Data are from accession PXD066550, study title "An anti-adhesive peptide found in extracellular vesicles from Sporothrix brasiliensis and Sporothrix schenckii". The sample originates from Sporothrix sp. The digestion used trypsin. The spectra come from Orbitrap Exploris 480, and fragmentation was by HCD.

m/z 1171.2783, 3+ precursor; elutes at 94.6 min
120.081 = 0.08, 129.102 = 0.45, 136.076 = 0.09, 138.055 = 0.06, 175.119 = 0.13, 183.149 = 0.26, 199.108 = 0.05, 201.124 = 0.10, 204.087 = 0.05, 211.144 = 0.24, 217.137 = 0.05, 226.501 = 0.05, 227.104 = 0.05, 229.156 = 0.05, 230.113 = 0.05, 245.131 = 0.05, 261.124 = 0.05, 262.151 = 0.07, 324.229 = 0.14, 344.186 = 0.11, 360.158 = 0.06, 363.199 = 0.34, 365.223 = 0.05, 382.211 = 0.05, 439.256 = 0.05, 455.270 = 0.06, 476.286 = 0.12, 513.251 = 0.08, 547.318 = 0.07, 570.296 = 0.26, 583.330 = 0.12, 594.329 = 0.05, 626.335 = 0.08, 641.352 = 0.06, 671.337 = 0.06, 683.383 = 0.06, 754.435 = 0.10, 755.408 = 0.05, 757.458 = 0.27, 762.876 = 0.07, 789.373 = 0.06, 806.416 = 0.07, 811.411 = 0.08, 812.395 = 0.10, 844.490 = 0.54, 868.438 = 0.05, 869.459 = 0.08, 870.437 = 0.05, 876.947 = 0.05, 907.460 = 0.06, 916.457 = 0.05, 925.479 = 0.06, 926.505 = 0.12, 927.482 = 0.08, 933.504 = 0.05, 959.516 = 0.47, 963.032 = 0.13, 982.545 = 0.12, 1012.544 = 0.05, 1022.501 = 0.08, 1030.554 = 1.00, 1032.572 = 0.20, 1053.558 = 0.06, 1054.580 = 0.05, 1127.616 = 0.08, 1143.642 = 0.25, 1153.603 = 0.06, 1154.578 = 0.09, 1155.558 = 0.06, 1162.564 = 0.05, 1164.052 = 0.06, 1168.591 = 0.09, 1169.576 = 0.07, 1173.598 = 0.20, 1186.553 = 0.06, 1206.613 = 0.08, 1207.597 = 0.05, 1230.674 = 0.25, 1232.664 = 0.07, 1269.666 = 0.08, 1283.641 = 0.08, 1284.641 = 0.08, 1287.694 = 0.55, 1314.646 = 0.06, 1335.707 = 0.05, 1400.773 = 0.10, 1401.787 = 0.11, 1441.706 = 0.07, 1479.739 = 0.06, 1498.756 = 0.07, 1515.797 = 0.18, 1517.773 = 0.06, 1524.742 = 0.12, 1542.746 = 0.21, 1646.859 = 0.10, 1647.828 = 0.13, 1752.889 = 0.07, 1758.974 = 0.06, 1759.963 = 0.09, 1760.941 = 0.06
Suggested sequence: DIKPGNIMIADDGTTPILMDLGSIADSPLAITSR
Reliability: 0.99
Mods: none; Elemental formula: C151H255N39O52S2; Monoisotopic mass: 3510.7950 Da; Precursor mass error: +5.2 ppm; Cleavages seen: 22 of 33; Observed mass: 3510.813 Da
Explained peaks:
m/z 175.119: y1
m/z 262.151: y2
m/z 363.199: y3
m/z 476.286: y4
m/z 547.318: y5
m/z 757.458: y7
m/z 844.490: y8
m/z 959.516: y9
m/z 1030.554: y10
m/z 1143.642: y11
m/z 1230.674: y12
m/z 1287.694: y13
m/z 1400.773: y14
m/z 1515.797: y15
m/z 1646.859: y16
m/z 869.459: b8
m/z 982.545: b9
m/z 1168.591: b11
m/z 1283.641: b12
m/z 1441.706: b14
m/z 1542.746: b15
m/z 1752.889: b17
m/z 876.947: b17 2+
m/z 933.504: b18 2+
m/z 1012.544: y10-H2O
m/z 1269.666: y13-H2O
m/z 1498.756: y15-NH3
m/z 1524.742: b15-H2O
m/z 762.876: b15-H2O 2+
m/z 811.411: b16-H2O 2+
m/z 868.438: b17-NH3 2+
m/z 201.124: a2
m/z 183.149: int. PI-CO
m/z 199.108: int. TP
m/z 211.144: int. PI
m/z 217.137: int. IM-CO
m/z 245.131: int. IM
m/z 324.229: int. PIL
m/z 360.158: int. LMD
m/z 382.211: int. PGNI
m/z 455.270: int. PILM
m/z 513.251: int. PGNIM
m/z 570.296: int. PILMD
m/z 626.335: int. PGNIMI
m/z 683.383: int. PILMDL
m/z 1284.641: b12 isotope
m/z 1401.787: y14 isotope